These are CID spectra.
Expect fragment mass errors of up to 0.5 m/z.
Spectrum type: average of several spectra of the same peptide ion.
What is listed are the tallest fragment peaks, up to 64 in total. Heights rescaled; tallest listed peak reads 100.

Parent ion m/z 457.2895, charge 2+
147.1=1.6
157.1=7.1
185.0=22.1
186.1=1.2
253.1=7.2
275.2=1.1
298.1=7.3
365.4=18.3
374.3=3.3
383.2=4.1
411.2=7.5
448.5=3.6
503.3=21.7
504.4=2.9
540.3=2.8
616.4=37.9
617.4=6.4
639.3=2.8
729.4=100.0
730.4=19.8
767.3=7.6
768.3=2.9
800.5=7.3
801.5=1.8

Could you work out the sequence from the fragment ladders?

With m/z 457.2895 and charge 2+, the precursor has a neutral mass of 912.564 Da.

y ions: C-terminus first, starting mass water plus a proton (19.018):
y1 147.1: +128.1 = K/Q
y2 275.2: +128.1 = K/Q
y3 374.3: +99.1 = V
y4 503.3: +129.0 = E
y5 616.4: +113.1 = L/I
y6 729.4: +113.0 = L/I
y7 800.5: +71.1 = A
Step from the last y ion to MH+: 113.1 = L/I

The b-ion series, read from the N-terminus, with a start of 1.007 (one proton):
b2 185.0: +184.0 = a gap (could be A + L/I, or P + S, in either order)
b3 298.1: +113.1 = L/I
b4 411.2: +113.1 = L/I
b5 540.3: +129.1 = E
b6 639.3: +99.0 = V
b7 767.3: +128.0 = K/Q
How far from the last b ion to MH+ minus water? 128.3 = K/Q

Matched peptide: LALIEVQK. Calculated mass: 912.564 Da. The masses do not tell L from I or K from Q, so that choice is not read from the ladders.

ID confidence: 0.99
Assignments:
147.1: y1
275.2: y2
374.3: y3
503.3: y4
616.4: y5
729.4: y6
365.4: y6 2+
800.5: y7
185.0: b2
298.1: b3
411.2: b4
540.3: b5
639.3: b6
767.3: b7
157.1: a2
383.2: a4
504.4: y4 isotope
617.4: y5 isotope
730.4: y6 isotope
768.3: b7 isotope
801.5: y7 isotope